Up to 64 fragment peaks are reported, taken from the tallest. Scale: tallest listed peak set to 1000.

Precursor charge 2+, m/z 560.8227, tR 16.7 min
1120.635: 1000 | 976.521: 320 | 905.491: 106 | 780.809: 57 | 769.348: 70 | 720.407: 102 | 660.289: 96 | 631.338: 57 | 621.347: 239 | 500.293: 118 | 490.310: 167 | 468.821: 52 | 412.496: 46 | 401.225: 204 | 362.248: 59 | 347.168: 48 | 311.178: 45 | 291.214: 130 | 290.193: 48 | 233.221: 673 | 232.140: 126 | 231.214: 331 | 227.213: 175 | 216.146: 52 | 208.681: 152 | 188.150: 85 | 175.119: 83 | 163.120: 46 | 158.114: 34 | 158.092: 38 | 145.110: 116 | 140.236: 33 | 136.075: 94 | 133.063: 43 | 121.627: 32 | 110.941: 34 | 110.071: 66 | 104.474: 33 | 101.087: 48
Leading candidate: [iTRAQ4plex]-AGQVMGAAK[iTRAQ4plex]
Probability: 99%
PTMs: an iTRAQ 4-plex tag on the N-terminus and an iTRAQ 4-plex tag on K9
Marked peaks: tag ion (145.110) | a1 (188.150) | b1 (216.146) | y1 (291.214) | y5^2+ (311.178) | y2 (362.248) | b3 (401.225) | y4 (490.310) | b4 (500.293) | y5 (621.347) | b5 (631.338) | y6 (720.407) | y8 (905.491) | precursor (1120.635)

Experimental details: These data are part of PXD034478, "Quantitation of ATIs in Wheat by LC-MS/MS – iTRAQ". Species listed for the study: Triticum aestivum and Triticum turgidum subsp. durum. Experimental condition: material: wholemeal flour (grain); extract: total extractable protein (50% 1-propanol, Tris-HCl, DTT), tryptic peptides; itraq mix: control cultivar (114, 116) and ATI-silenced line (115, 117). Proteins were subjected to digestion with trypsin. Mass spectrometer used: Q Exactive HF.